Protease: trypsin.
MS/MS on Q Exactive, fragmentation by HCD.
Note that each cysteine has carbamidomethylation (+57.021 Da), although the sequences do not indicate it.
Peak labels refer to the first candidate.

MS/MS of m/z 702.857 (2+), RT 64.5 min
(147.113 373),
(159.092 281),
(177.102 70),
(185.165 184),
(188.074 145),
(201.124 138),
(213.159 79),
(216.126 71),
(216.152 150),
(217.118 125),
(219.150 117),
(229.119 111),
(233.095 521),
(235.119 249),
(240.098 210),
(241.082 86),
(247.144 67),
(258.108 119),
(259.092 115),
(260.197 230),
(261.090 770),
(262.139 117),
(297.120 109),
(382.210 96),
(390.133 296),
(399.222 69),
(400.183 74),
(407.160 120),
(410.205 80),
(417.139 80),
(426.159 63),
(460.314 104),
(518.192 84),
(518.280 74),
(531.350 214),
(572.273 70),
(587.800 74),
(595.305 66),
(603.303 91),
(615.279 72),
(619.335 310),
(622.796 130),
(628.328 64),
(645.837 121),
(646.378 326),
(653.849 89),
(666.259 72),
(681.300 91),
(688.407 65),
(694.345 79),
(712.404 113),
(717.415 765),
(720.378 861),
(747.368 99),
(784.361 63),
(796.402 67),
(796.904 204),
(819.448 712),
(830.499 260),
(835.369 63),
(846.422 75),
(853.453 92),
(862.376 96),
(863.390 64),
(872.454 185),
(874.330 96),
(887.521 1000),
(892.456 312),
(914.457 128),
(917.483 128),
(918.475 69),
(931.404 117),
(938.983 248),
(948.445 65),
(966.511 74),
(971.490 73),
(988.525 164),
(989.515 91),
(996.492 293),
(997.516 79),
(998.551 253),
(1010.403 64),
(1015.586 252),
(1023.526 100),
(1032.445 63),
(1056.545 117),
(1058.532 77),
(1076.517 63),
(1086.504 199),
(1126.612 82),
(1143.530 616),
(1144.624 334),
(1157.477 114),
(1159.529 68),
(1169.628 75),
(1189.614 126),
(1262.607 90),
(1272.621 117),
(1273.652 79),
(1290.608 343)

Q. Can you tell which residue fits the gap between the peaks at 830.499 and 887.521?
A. Subtraction gives 57.022, which matches the residue mass of glycine (G) (57.021).

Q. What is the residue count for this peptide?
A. Length: 13 residues.

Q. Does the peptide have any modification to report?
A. No, there is none to report.

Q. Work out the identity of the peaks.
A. 147.113 (y1 +K); 260.197 (y2 +L); 460.314 (y4 +SL); 531.350 (y5 +A); 646.378 (y6 +D); 717.415 (y7 +A); 830.499 (y8 +L); 887.521 (y9 +G); 1015.586 (y10 +Q); 1144.624 (y11 +E); 261.090 (b2 +ME); 390.133 (b3 +E); 518.192 (b4 +Q); 998.551 (y10-NH3); 1126.612 (y11-H2O); 628.328 (y12-H2O 2+); 233.095 (a2); 694.345 (parent-NH3 2+); 258.108 (int(ADA))

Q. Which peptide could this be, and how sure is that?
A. MEEQGLADASLLK (confidence 99%)
Probably mixed in: IVDRIDSDGDGFVTTEELK, 3+, precursor 703.68. Ions: 213.159 (b2); 518.280 (y4); 619.335 (y5); 712.404 (b6); 720.378 (y6); 819.448 (y7); 914.457 (b8); 966.511 (y8); 1086.504 (b10); 1143.530 (b11)